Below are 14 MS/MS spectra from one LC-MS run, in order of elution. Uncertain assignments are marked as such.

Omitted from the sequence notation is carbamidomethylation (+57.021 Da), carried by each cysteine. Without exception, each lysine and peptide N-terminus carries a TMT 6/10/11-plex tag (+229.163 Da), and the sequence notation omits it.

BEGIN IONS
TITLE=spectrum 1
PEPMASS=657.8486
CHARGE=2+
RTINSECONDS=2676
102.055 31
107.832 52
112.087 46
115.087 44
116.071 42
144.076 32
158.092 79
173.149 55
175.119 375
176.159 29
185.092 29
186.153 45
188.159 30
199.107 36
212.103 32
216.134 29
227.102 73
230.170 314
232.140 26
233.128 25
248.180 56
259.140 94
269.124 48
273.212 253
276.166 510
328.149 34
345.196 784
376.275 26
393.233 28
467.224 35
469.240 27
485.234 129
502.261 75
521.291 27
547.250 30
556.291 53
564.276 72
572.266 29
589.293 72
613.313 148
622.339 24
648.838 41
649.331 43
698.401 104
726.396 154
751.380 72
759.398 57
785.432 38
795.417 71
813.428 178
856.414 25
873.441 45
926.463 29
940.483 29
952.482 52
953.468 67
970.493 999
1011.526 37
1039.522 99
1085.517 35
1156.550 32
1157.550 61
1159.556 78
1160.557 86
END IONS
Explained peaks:
102.055 immonium E
112.087 immonium R-NH3
158.092 y1-NH3
175.119 y1
185.092 internal SP
199.107 internal PE-CO
212.103 internal PN
227.102 internal PE
230.170 cleaved tag
259.140 y2-NH3
269.124 internal PNG
276.166 y2
328.149 internal PET
345.196 b1
469.240 internal PNGLS
485.234 y4-NH3
502.261 y4
556.291 b3
572.266 y5-NH3
589.293 y5
613.313 b4
648.838 precursor-H2O++
649.331 precursor-NH3++
698.401 a5
726.396 b5
759.398 y7
785.432 a6
795.417 b6-H2O
813.428 b6
856.414 y8-NH3
873.441 y8
952.482 y9-H2O
953.468 y9-NH3
970.493 y9
1011.526 a8
1039.522 b8
Likeliest peptide: DPNGLSPETR [very high]
Apparently also in the isolation window: YQTEPYER, 2+, precursor 657.83. Ions: y3 467.224, b2 521.291, y4 564.276, b3 622.339, b4 751.380

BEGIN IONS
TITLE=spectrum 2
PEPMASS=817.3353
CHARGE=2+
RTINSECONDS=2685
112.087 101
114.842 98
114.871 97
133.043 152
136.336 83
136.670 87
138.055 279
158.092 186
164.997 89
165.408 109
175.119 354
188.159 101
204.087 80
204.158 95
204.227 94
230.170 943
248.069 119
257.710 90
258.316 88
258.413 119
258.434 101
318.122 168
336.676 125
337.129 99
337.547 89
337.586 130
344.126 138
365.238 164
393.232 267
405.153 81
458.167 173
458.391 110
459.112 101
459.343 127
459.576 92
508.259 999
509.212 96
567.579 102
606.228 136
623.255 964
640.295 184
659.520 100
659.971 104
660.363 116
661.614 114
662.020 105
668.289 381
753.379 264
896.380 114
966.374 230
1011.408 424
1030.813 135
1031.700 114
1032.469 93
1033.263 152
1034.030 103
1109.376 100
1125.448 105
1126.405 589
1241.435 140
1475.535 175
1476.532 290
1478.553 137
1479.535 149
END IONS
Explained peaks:
112.087 immonium R-NH3
133.043 immonium C(cam)
158.092 y1-NH3
175.119 y1
230.170 cleaved tag
248.069 internal SC
318.122 y2-NH3
344.126 internal PMD
365.238 a1
393.232 b1
405.153 y3-NH3
458.167 internal PMDN
508.259 b2
509.212 y4
606.228 y5-NH3
623.255 y5
640.295 a3
668.289 b3
896.380 b5
966.374 y8
1011.408 b6
1109.376 y9-NH3
1125.448 b7
1126.405 y9
1241.435 y10
Likeliest peptide: YDCPMDNSSCR [very high]

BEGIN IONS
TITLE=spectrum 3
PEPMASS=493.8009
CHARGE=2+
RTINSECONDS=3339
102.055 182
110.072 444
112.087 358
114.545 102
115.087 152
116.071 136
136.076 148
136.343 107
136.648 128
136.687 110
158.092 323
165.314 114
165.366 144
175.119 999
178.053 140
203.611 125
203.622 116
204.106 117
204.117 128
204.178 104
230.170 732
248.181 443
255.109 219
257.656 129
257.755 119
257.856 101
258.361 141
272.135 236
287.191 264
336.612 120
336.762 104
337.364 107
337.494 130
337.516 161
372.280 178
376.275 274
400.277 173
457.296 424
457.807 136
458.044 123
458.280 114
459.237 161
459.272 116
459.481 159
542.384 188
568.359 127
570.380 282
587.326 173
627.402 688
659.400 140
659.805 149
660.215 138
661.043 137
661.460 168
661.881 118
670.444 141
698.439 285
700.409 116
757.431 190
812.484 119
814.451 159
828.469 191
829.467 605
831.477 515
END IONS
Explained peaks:
112.087 immonium R-NH3
158.092 y1-NH3
175.119 y1
230.170 cleaved tag
272.135 y2-NH3
287.191 b1
372.280 a2
400.277 b2
457.296 b3
542.384 a4
570.380 b4
587.326 y6
627.402 b5
670.444 a6
698.439 b6
700.409 y7
812.484 b7
Likeliest peptide: GLGLGANR [very high]

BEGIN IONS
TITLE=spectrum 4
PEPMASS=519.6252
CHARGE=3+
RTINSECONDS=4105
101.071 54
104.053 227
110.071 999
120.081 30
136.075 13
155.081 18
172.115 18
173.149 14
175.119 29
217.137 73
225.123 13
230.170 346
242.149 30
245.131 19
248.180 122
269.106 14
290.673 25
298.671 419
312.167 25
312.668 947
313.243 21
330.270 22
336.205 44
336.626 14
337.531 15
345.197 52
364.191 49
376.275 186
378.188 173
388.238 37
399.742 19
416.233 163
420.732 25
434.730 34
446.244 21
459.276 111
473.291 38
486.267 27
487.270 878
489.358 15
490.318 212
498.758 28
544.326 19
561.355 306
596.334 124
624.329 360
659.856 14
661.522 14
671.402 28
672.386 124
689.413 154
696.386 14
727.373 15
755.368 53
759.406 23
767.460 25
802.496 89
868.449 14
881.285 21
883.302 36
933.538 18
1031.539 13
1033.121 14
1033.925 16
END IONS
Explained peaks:
101.071 immonium Q
104.053 immonium M
110.071 immonium H
217.137 internal ML-CO
230.170 cleaved tag
242.149 internal LQ
245.131 internal ML
269.106 internal HM
312.668 b4++
345.197 b1
376.275 y1
378.188 b5++
388.238 a2
416.233 b2
434.730 b6++
459.276 a3
473.291 y2-NH3
487.270 b3
490.318 y2
498.758 b7++
544.326 y3-NH3
561.355 y3
596.334 a4
624.329 b4
671.402 y4-H2O
672.386 y4-NH3
689.413 y4
727.373 a5
755.368 b5
802.496 y5
868.449 b6
933.538 y6
Likeliest peptide: DAAHMLQANK [very high]

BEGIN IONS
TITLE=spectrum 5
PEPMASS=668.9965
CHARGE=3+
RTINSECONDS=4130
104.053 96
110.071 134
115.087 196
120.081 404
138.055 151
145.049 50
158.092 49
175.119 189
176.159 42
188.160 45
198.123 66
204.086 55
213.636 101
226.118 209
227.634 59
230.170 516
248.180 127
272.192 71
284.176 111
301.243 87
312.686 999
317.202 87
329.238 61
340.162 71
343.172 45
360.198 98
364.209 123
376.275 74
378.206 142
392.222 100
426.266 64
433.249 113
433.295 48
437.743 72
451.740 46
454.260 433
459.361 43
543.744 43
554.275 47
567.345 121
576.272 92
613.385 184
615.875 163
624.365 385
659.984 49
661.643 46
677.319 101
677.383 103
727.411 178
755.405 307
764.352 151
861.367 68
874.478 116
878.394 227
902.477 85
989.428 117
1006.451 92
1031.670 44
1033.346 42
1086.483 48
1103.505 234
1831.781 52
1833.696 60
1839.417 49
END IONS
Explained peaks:
104.053 immonium M
110.071 immonium H
120.081 immonium F
158.092 y1-NH3
175.119 y1
198.123 internal PQ-CO
226.118 internal PQ
227.634 b2++
230.170 cleaved tag
284.176 b3++
312.686 b4++
317.202 b1
340.162 internal PQN
343.172 y3-NH3
360.198 y3
378.206 b5++
426.266 a2
451.740 b6++
454.260 b2
543.744 y10-NH3++
567.345 b3
576.272 y5
624.365 b4
677.319 y6
727.411 a5
755.405 b5
764.352 y7
861.367 y8-NH3
874.478 a6
878.394 y8
902.477 b6
989.428 y9-NH3
1006.451 y9
1086.483 y10-NH3
1103.505 y10
Likeliest peptide: SHLGMFPQNSTSEANR [very high]

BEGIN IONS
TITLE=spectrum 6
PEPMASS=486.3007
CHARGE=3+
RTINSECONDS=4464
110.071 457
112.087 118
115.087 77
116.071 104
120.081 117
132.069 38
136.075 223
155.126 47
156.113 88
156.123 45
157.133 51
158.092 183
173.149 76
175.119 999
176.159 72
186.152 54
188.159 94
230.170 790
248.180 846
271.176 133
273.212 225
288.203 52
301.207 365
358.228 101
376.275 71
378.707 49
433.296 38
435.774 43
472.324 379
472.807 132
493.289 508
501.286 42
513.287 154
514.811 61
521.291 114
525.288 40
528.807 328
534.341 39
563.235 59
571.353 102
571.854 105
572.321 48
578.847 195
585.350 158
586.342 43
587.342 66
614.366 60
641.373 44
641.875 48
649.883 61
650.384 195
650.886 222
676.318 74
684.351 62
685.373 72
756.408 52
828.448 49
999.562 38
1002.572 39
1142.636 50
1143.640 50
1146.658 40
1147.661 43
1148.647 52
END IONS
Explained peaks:
112.087 immonium R-NH3
158.092 y1-NH3
175.119 y1
230.170 cleaved tag
271.176 y2-NH3
273.212 a1
288.203 y2
301.207 b1
435.774 b4++
472.324 y4
472.807 y6++
493.289 b5++
513.287 b3
528.807 b6++
578.847 y8++
585.350 b7++
685.373 internal PDKD
756.408 internal PDKDA
Likeliest peptide: APDKDAILR [very high]

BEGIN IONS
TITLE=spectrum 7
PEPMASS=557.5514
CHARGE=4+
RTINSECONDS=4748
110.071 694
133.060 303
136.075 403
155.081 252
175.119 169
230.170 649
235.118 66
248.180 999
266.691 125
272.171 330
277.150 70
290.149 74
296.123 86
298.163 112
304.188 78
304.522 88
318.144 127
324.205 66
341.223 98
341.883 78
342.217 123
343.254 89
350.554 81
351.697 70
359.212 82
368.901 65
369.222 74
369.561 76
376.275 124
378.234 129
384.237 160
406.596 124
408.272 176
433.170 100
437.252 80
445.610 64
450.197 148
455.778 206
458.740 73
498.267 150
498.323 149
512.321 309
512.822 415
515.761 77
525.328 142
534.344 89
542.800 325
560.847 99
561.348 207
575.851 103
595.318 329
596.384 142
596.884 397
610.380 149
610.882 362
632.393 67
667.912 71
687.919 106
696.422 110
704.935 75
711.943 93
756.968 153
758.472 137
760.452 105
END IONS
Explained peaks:
110.071 immonium H
230.170 cleaved tag
266.691 y2++
324.205 y3++
376.275 y1
437.252 y5++
458.740 b6++
515.761 b7++
542.800 y7++
Likeliest peptide: HSTVFDNLPNPEDRK [high]

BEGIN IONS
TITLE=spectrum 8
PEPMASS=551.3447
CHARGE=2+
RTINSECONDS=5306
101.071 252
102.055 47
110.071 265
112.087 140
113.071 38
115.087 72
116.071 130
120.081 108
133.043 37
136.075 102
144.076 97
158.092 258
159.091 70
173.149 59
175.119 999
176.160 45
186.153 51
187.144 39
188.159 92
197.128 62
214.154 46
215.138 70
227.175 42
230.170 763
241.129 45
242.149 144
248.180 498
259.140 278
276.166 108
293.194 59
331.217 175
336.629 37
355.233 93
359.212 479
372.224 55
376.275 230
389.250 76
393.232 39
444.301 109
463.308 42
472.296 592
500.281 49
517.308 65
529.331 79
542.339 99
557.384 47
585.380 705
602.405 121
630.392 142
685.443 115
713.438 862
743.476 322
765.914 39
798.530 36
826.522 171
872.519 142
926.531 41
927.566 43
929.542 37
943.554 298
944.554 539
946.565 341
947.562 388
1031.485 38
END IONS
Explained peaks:
101.071 immonium Q
102.055 immonium E
112.087 immonium R-NH3
158.092 y1-NH3
175.119 y1
187.144 internal LT-CO
197.128 internal LT-H2O
214.154 internal IQ-CO
215.138 internal LT
227.175 internal LI
230.170 cleaved tag
242.149 internal IQ
259.140 y2-NH3
276.166 y2
331.217 a1
355.233 internal LIQ
359.212 b1
372.224 y3-NH3
389.250 y3
444.301 a2
472.296 b2
500.281 y4-NH3
517.308 y4
542.339 precursor-H2O++
557.384 a3
585.380 b3
630.392 y5
685.443 a4
713.438 b4
743.476 y6
798.530 a5
826.522 b5
927.566 b6
Likeliest peptide: ELIQLTR [very low] or EILQITR [very low] or EILQLTR [very low]
I/L variants: identical fragment masses.

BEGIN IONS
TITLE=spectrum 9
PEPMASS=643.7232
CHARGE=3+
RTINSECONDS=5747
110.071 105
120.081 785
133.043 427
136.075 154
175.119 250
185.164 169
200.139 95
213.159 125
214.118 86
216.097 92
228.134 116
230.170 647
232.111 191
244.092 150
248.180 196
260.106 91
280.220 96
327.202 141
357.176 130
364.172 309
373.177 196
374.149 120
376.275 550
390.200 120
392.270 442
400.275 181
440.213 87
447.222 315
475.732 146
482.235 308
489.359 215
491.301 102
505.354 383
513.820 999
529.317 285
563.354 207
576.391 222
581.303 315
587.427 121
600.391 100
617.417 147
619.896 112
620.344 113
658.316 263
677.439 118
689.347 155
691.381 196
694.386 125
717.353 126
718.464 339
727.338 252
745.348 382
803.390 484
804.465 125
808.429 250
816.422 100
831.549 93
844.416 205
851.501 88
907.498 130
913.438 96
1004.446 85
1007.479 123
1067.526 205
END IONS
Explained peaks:
230.170 cleaved tag
376.275 y1
491.301 y2
513.820 b5++
563.354 b6++
587.427 b1
619.896 b7++
620.344 y3
691.381 y4
804.465 y5
Likeliest peptide: KPINDVLAEDK [very high]

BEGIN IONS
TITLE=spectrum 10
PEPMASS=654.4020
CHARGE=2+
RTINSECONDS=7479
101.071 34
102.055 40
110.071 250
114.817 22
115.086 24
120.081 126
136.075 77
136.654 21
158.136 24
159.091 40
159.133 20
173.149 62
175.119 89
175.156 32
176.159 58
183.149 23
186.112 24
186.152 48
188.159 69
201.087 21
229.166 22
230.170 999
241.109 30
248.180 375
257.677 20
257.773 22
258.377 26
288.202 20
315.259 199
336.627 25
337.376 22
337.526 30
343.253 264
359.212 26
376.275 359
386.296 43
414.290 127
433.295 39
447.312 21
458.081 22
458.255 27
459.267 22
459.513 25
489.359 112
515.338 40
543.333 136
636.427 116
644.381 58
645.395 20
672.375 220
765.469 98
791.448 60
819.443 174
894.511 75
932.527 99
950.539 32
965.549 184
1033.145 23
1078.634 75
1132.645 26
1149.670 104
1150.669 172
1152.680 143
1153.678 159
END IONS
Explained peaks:
102.055 immonium E
120.081 immonium F
230.170 cleaved tag
315.259 a1
343.253 b1
376.275 y1
386.296 a2
414.290 b2
489.359 y2
515.338 a3
543.333 b3
636.427 y3
644.381 a4
645.395 precursor-H2O++
672.375 b4
765.469 y4
791.448 a5
819.443 b5
894.511 y5
932.527 b6
965.549 y6
Likeliest peptide: LAEEFLK [very high]

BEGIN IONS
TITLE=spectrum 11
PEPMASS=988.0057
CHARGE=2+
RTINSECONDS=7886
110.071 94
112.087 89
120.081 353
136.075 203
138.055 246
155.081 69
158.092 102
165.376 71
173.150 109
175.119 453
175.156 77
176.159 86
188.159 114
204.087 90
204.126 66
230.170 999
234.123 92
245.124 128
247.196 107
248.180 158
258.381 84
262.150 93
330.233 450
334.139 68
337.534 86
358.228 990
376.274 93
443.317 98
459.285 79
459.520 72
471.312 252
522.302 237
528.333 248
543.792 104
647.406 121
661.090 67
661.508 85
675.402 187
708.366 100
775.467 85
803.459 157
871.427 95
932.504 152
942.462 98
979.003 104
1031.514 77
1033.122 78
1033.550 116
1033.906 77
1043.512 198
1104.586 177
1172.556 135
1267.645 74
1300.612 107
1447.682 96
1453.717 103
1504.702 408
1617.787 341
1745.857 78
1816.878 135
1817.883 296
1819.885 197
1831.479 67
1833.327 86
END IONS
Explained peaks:
112.087 immonium R-NH3
120.081 immonium F
136.075 immonium Y
158.092 y1-NH3
175.119 y1
230.170 cleaved tag
245.124 y2-NH3
262.150 y2
330.233 a1
334.139 internal GEF
358.228 b1
443.317 a2
471.312 b2
522.302 y4
528.333 b3
647.406 a4
675.402 b4
708.366 y6
775.467 a5
803.459 b5
871.427 y7
932.504 b6
942.462 y8
979.003 precursor-H2O++
1033.550 b7
1043.512 y9
1104.586 b8
1172.556 y10
1267.645 b9
1300.612 y11
1447.682 y12
1453.717 b11
1504.702 y13
1617.787 y14
Likeliest peptide: QLGFQETAYGEFLSR [very high]

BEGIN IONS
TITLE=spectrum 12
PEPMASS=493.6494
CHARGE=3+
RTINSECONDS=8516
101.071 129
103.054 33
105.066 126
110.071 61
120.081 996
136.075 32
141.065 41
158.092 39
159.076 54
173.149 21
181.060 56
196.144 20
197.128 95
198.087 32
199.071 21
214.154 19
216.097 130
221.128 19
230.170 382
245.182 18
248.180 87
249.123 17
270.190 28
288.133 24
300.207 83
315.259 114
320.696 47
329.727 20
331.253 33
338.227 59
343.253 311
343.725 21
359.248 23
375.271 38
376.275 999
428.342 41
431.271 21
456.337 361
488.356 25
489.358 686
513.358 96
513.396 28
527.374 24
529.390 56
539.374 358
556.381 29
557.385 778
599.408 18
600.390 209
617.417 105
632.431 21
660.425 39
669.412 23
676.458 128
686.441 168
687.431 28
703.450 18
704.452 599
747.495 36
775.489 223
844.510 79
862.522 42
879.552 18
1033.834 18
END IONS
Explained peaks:
101.071 immonium Q
120.081 immonium F
141.065 internal AS-H2O
159.076 internal AS
198.087 internal SQ-H2O
216.097 internal SQ
221.128 internal TF-CO
230.170 cleaved tag
245.182 y2++
249.123 internal TF
315.259 a1
343.253 b1
343.725 y4-H2O++
359.248 y1-NH3
376.275 y1
428.342 a2
456.337 b2
489.358 y2
529.390 a3
539.374 b3-H2O
557.385 b3
599.408 y3-H2O
600.390 y3-NH3
617.417 y3
676.458 a4
686.441 b4-H2O
704.452 b4
747.495 a5
775.489 b5
844.510 b6-H2O
862.522 b6
Likeliest peptide: LLTFASQLK [very high]

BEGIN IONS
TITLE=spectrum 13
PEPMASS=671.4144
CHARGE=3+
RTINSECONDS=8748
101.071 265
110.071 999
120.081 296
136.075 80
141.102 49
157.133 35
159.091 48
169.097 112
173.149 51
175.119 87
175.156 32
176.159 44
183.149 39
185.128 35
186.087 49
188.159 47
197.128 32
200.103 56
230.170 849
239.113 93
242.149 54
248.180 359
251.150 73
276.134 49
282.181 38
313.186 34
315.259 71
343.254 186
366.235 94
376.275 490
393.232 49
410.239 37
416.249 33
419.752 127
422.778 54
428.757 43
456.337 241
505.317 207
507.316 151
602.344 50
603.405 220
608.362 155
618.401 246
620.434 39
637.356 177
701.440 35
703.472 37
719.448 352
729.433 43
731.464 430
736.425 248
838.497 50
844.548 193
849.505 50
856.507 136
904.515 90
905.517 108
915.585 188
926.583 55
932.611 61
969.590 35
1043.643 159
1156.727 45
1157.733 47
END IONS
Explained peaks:
101.071 immonium Q
110.071 immonium H
120.081 immonium F
157.133 internal LA-CO
185.128 internal LA
200.103 internal AQ
230.170 cleaved tag
239.113 internal HT
242.149 internal QL
251.150 internal LH
276.134 internal FQ
313.186 internal QLA
315.259 a1
343.254 b1
376.275 y1
419.752 y5-H2O++
428.757 y5++
456.337 b2
505.317 y2
603.405 b3
618.401 y3
701.440 y4-H2O
703.472 a4
719.448 y4
731.464 b4
838.497 y5-H2O
844.548 b5
856.507 y5
915.585 b6
969.590 y6
1043.643 b7
1156.727 b8
1157.733 b8 iso1
Likeliest peptide: LLFQLAQLHTLEK [very high]

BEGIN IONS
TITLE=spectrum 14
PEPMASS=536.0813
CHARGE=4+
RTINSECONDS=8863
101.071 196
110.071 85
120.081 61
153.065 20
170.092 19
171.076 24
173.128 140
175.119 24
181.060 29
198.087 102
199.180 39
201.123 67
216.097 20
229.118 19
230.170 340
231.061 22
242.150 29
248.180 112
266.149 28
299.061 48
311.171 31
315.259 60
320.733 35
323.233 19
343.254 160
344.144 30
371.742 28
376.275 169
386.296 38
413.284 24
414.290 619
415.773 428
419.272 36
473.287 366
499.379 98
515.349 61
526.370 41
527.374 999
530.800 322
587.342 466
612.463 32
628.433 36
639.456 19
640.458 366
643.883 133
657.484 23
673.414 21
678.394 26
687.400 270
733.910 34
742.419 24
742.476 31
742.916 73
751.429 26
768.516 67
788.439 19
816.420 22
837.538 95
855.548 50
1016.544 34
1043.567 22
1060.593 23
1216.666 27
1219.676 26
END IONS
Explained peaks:
101.071 immonium Q
173.128 internal SL-CO
198.087 internal QS-H2O
201.123 internal SL
216.097 internal QS
229.118 internal LD
230.170 cleaved tag
231.061 internal DD
242.150 internal LQ
315.259 a1
323.233 y3++
343.254 b1
344.144 internal LDD
371.742 y4-NH3++
376.275 y1
386.296 a2
414.290 b2
415.773 y5++
473.287 y6++
499.379 a3
515.349 y2-NH3
527.374 b3
530.800 y7++
587.342 y8++
612.463 a4
628.433 y3-NH3
640.458 b4
643.883 y9++
678.394 y10-H2O++
687.400 y10++
742.419 y11-H2O++
742.476 y4-NH3
742.916 y11-NH3++
751.429 y11++
768.516 b5
837.538 b6-H2O
855.548 b6
1043.567 y7-NH3
1060.593 y7
Likeliest peptide: IALLQSLLDDANLRK [very high]

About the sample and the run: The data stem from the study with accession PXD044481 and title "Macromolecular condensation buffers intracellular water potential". Organism(s): Mus musculus. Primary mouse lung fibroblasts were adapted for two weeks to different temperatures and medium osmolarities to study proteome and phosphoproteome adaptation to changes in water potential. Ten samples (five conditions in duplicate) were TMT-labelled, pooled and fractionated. Lysis in urea, Lys-C/trypsin digestion, TMT10plex labelling, pooled, basic pH reverse-phase fractionation into 18 fractions, nanoLC-MS/MS on Q Exactive Plus, data-dependent acquisition. Sample details: material: primary lung fibroblasts; tmt channels: control, hypoosmotic, hyperosmotic, low temperature, high temperature (duplicates) mixed in one run. Proteins were proteolysed with trypsin. Ions fragmented via HCD.